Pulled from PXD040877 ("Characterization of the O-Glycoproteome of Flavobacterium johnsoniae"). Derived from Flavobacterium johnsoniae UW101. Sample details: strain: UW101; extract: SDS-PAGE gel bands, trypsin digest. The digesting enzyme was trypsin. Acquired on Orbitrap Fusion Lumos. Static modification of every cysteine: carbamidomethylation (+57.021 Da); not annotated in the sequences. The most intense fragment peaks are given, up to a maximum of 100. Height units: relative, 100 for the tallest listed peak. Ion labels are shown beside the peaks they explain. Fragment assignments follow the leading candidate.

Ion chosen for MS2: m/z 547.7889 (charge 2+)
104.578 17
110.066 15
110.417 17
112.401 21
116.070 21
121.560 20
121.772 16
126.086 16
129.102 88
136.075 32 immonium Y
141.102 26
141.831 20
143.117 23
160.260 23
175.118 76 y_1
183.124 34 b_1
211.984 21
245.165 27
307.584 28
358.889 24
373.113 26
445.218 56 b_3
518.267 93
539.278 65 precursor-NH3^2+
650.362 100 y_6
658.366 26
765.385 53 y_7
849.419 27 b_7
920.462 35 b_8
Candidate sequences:
1) [Delta:H(2)C(2)]-RFDYALGAR (0.80)
Observed mass: 1093.563 Da